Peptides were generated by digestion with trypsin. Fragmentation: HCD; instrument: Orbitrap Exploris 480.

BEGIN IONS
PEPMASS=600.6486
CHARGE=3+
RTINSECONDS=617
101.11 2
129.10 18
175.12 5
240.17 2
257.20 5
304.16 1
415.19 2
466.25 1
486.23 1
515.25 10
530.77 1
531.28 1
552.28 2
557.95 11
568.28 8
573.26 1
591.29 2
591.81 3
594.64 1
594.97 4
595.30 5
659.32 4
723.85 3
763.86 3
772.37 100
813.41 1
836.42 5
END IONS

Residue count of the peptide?
Residue count: 15.

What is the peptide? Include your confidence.
KKPEQEEALREASER
How sure: 99%
Also possible: none

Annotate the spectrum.
175.12: y1 +R, 304.16: y2 +E, 466.25: y8++, 530.77: y9++ +E, 659.32: y11++ +QE, 723.85: y12++ +E, 772.37: y13++ +P, 515.25: y13+++, 836.42: y14++ +K, 557.95: y14+++, 257.20: b2 +KK, 129.10: b2++, 813.41: b14++, 573.26: y5-H2O, 763.86: y13-NH3++, 240.17: b2-NH3, 101.11: a1, 594.64: parent-H2O+++, 594.97: parent-NH3+++, 595.30: parent-NH3+++ 13C